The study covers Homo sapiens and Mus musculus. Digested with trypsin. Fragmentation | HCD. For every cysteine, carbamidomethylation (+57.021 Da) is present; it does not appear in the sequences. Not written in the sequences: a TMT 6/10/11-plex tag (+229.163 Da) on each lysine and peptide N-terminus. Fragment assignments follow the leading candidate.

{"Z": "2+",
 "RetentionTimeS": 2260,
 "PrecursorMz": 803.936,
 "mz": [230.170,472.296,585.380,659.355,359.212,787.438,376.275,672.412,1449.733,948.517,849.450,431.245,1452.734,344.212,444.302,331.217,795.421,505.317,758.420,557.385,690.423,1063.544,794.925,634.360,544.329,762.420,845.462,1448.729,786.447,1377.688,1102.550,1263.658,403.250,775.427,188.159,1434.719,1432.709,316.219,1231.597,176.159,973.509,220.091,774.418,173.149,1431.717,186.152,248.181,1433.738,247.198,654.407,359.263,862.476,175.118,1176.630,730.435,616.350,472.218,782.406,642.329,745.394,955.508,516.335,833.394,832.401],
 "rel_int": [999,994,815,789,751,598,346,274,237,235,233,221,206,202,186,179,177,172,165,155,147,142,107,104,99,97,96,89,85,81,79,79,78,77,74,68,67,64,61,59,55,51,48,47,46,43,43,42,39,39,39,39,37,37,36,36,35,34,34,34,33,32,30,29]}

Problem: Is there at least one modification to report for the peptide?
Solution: No.

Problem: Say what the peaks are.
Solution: 376.275 y1 +K, 505.317 y2 +E, 634.360 y3 +E, 762.420 y4 +Q, 849.450 y5 +S, 948.517 y6 +V, 1063.544 y7 +D, 1176.630 y8 +L, 1263.658 y9 +S, 344.212 b1 +N, 431.245 b2 +S, 544.329 b3 +L, 659.355 b4 +D, 758.420 b5 +V, 845.462 b6 +S, 973.509 b7 +Q, 1102.550 b8 +E, 1231.597 b9 +E, 616.350 y3-H2O, 745.394 y4-NH3, 642.329 b4-NH3, 955.508 b7-H2O, 316.219 a1, 403.250 a2, 516.335 a3, 794.925 precursor-H2O 2+, 795.421 precursor-NH3 2+, 230.170 intact tag

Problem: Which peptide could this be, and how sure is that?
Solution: NSLDVSQEEK
Confidence: confident, 99%

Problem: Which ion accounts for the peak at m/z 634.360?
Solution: m/z 634.360 represents y3, namely the last 3 residues (EEK), charge 1+.